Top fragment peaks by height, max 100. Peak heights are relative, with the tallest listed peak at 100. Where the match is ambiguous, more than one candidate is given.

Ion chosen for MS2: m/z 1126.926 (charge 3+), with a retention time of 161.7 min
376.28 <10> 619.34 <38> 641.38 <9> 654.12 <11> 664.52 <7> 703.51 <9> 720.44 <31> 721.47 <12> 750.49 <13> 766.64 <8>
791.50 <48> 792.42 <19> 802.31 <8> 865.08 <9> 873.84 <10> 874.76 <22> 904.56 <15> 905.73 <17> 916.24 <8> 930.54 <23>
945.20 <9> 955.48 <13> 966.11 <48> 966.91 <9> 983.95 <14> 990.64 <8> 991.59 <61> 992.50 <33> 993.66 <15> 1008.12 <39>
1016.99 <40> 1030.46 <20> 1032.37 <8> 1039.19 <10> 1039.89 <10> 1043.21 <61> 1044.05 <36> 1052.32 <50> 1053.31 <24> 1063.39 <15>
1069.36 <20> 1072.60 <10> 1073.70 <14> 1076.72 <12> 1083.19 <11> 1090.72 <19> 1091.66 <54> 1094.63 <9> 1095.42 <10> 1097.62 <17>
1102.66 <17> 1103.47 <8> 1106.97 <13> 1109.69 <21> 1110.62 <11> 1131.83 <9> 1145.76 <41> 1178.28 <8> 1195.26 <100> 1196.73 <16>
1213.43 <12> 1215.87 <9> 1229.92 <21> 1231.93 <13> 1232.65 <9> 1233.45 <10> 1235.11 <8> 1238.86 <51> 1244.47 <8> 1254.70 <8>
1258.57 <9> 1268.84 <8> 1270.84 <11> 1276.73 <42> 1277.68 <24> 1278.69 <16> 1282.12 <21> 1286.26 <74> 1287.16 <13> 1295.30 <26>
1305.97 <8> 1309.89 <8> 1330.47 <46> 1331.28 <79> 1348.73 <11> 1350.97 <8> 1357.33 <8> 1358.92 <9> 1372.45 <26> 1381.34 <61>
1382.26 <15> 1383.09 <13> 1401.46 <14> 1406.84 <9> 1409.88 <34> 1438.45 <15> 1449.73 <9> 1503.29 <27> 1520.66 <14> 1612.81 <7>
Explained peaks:
376.28: y1+
619.34: y4+
720.44: y5+
791.50: y6+
904.56: y7+
991.59: y8+
1090.72: y9+
1276.73: y10+
1131.83: y20++
1232.65: b8+
930.54: b14++
966.11: b15++
1016.99: b16++
1052.32: b17++
1330.47: b22++
1072.60: y9-H2O+
865.08: b13-H2O++
1043.21: b17-H2O++
721.47: y5+ isotope
792.42: y6+ isotope
992.50: y8+ isotope
1277.68: y10+ isotope
Best candidate: [TMT6plex]-RMQDLDEDATLTQLATAWVSLATGGEK[TMT6plex] [near certain]
Mods: a TMT 6/10/11-plex tag on the N-terminus and a TMT 6/10/11-plex tag on K27 | Formula: C140[13C]8H242N36[15N]2O49S | Theoretical neutral mass: 3377.7543 Da | Intensity explained: 32% | Bond coverage: 13 of 26 | From protein: Coatomer subunit epsilon (COPE, O14579) | Protein's organism: Homo sapiens | Observed mass: 3377.756 Da | Residues the ladder does not order: R1-E7, A9-L14, G24-E26

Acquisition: Taxon: Homo sapiens. Sample conditions: fraction: 2. Digestion protease: trypsin. Instrument: Orbitrap Fusion Lumos; fragmentation: CID. MS2 resolution: low (0.5 m/z tolerance).